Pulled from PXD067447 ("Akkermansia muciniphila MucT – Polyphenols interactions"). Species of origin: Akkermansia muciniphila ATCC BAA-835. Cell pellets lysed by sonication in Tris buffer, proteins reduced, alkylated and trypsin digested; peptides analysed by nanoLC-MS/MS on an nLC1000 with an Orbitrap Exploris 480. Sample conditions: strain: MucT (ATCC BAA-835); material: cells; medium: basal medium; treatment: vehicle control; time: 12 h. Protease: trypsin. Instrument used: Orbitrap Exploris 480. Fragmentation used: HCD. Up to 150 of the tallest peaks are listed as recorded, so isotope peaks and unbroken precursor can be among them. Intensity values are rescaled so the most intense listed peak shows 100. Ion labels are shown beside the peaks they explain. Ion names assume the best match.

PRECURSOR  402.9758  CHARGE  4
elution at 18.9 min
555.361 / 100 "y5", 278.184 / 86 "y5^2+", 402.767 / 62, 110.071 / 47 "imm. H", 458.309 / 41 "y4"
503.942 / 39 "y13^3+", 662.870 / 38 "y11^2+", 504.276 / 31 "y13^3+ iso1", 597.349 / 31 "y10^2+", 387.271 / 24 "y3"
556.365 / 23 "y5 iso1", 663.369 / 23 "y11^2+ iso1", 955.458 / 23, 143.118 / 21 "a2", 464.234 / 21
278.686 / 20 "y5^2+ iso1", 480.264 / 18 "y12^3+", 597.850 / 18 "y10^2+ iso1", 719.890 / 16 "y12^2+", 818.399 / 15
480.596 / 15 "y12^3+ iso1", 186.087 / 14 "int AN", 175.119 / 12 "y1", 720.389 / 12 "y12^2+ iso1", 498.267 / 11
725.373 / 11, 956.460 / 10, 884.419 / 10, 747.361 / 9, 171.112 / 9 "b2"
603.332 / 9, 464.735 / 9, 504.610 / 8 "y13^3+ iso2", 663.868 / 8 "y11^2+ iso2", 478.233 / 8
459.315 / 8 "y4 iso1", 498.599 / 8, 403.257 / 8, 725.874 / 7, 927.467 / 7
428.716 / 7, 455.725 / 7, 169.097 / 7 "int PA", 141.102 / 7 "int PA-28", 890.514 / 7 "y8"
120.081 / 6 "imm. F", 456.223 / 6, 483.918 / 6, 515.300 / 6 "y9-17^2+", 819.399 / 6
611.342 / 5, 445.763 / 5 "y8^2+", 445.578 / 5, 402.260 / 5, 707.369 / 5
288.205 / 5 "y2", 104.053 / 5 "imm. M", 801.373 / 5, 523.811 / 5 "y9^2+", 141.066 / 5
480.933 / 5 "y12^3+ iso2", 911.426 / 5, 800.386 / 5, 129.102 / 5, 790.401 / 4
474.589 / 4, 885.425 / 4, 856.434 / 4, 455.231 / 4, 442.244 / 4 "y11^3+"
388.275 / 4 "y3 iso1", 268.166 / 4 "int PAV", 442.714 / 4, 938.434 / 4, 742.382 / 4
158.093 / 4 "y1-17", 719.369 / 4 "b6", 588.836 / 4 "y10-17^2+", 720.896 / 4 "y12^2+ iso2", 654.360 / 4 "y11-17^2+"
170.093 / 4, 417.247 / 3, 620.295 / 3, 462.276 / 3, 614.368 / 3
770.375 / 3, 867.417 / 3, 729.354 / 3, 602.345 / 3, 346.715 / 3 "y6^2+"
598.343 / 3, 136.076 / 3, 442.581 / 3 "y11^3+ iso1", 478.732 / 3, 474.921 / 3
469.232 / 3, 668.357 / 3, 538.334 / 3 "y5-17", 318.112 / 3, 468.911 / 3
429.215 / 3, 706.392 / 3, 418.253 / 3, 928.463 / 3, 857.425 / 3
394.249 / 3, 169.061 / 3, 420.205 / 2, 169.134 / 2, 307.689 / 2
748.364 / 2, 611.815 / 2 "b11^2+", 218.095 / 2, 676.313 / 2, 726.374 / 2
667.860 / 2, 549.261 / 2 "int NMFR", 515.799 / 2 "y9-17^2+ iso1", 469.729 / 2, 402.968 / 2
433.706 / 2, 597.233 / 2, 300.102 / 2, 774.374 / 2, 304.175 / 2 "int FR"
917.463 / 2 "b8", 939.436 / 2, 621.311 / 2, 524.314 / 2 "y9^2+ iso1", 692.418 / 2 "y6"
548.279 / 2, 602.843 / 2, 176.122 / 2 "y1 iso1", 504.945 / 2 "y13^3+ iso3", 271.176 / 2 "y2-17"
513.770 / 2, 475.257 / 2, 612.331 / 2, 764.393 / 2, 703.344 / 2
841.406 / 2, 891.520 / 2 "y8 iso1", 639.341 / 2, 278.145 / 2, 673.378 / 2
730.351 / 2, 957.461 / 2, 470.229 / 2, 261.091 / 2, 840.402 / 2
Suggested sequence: VANMFRPTHPAVIR
Certainty: near certain, 99%
Modifications: none | Elemental formula: C72H117N23O17S | Calculated mass: 1607.8719 Da | Mass error: +1.4 ppm | Intensity explained: 62% | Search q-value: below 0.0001 | Source protein: Phosphoenolpyruvate-protein phosphotransferase (Amuc_1756, B2UML8) | Location: 484-497 | Observed mass: 1607.874 Da | Stretches of unproven order: P7-T8